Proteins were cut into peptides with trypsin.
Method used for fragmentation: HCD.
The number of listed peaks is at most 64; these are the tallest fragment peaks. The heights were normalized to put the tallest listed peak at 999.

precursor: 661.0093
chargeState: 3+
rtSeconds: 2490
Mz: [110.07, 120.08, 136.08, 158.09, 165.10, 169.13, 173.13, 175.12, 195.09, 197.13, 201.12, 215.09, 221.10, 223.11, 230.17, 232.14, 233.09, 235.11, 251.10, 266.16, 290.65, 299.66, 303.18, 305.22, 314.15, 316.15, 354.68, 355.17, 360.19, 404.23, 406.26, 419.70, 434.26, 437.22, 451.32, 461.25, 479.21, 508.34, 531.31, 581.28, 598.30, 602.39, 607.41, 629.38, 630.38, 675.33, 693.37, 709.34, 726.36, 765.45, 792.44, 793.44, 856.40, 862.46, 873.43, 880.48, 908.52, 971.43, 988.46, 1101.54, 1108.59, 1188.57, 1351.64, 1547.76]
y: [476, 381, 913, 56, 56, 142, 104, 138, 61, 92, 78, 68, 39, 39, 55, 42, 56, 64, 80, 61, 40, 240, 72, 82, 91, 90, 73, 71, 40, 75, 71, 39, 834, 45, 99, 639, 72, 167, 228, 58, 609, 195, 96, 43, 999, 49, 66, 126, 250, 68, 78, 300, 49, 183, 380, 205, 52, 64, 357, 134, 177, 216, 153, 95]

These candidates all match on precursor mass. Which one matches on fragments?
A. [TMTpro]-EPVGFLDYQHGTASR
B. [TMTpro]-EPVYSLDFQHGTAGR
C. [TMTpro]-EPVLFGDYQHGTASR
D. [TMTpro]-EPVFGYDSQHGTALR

B: [TMTpro]-EPVYSLDFQHGTAGR. Matched b and y ion counts: 6 for A, 21 for B, 6 for C and 6 for D.

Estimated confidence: 99%
Peak annotations: 630.38 b3, 136.08 immonium Y, 434.26 b1, 461.25 y5, 598.30 y6, 110.07 immonium H, 120.08 immonium F, 873.43 y8, 988.46 y9, 793.44 b4, 726.36 y7, 299.66 y6^2+, 531.31 b2, 1188.57 y11, 880.48 b5, 602.39 a3, 862.46 b5-H2O, 1108.59 b7, 1351.64 y12, 169.13 int PV-CO, 175.12 y1, 1101.54 y10, 709.34 y7-NH3, 173.13 int SL-CO, 1547.76 y14, 197.13 int PV, 316.15 int SLD, 305.22 tag ion, 251.10 int YS, 201.12 int SL, 404.23 y4, 354.68 y7-H2O^2+, 303.18 y3, 479.21 int YSLD, 355.17 y7-NH3^2+, 406.26 a1, 765.45 a4, 971.43 y9-NH3, 195.09 int HG, 581.28 y6-NH3, 158.09 y1-NH3, 233.09 int YS-H2O, 856.40 y8-NH3, 675.33 int PVYSLD, 437.22 y8^2+, 232.14 y2, 290.65 y6-H2O^2+, 360.19 int PVY, 223.11 int YS-CO